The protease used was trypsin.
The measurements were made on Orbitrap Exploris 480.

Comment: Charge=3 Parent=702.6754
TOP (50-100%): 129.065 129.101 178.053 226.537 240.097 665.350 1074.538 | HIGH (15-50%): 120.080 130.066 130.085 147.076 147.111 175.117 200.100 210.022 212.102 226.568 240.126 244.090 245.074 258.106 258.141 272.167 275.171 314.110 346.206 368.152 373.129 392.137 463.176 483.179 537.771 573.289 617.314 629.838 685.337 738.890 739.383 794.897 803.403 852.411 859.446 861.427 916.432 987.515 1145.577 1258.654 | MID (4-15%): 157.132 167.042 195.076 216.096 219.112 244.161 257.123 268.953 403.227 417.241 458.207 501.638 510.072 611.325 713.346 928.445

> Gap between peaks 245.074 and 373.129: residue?
Peak-to-peak difference 128.055; matches glutamine (Q), residue mass 128.059.

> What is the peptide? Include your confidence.
DEQDRFAVASQNKAEAAQK 99%

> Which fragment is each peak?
[(120.080, "Imm-F"), (129.101, "y1-H2O"), (130.085, "y1-NH3"), (147.111, "y1"), (245.074, "b2"), (258.141, "y2-NH3"), (275.171, "y2"), (346.206, "y3"), (373.129, "b3"), (417.241, "y4"), (537.771, "y10²⁺"), (573.289, "y11²⁺"), (617.314, "y6"), (859.446, "y8"), (916.432, "b17²⁺"), (987.515, "y9"), (1074.538, "y10"), (1145.577, "y11")]

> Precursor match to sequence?
Compared with the calculated m/z (702.6785), the error amounts to -4.5 ppm.

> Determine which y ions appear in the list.
y1, y2, y3, y4, y6, y8, y9, y10 and y11.